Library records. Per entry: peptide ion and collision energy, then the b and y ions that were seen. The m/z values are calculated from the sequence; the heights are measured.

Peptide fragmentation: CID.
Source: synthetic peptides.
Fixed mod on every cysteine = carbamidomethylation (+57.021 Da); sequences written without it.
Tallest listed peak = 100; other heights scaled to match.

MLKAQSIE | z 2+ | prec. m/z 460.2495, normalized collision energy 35
675.367/100.00 y6
772.439/58.01 b7
373.227/40.99 b3
386.723/35.01 b7(2+)
394.729/33.01 y7(2+)
245.132/27.00 b2
788.451/21.00 y7
148.060/18.99 y1
572.323/17.00 b5
659.354/11.00 b6
348.177/10.00 y3
261.145/9.00 y2
444.264/6.00 b4
547.272/4.00 y5
330.181/3.00 b6(2+)
286.665/1.00 b5(2+)
476.235/1.00 y4

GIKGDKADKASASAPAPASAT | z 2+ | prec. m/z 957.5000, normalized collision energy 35
897.971/100.00 b20(2+)
1300.686/97.02 b14
1468.775/70.02 b16
446.225/46.00 y5
614.314/45.00 y7
785.415/29.00 b8
862.452/27.00 b19(2+)
1142.616/26.00 b12
1129.585/24.00 y13
1229.648/23.00 b13
818.936/22.00 b18(2+)
734.891/18.01 b16(2+)
685.352/16.00 y8
913.510/14.00 b9
615.328/13.00 b13(2+)
984.547/13.00 b10
1443.744/13.00 y16
1071.579/11.00 b11
471.256/10.00 b5
872.447/10.00 y19(2+)
1315.649/9.00 y15
772.384/8.00 y9
930.453/8.00 y11
1244.612/7.00 y14
783.418/6.00 b17(2+)
1615.792/6.00 y18
599.351/5.00 b6
670.388/5.00 b7
808.400/5.00 y18(2+)
843.421/4.00 y10
1001.490/4.00 y12
1397.738/4.00 b15
299.208/2.00 b3
517.262/2.00 y6
699.373/2.00 b15(2+)
650.846/1.00 b14(2+)
722.376/1.00 y16(2+)

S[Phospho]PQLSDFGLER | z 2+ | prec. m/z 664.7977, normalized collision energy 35
823.394/100.00 y7
936.479/48.00 y8
393.117/33.01 b3
506.201/31.01 b4
621.336/30.00 y5
532.772/22.00 y9(2+)
736.362/21.00 y6
474.267/18.99 y4
581.299/17.00 y10(2+)
304.162/12.00 y2
708.260/7.00 b6
417.246/6.00 y3
593.233/6.00 b5
855.328/5.00 b7
265.058/4.00 b2
412.201/4.00 y7(2+)
1154.477/3.00 b10
468.743/2.00 y8(2+)
1025.434/2.00 b9
368.685/1.00 y6(2+)
912.350/1.00 b8
1064.537/1.00 y9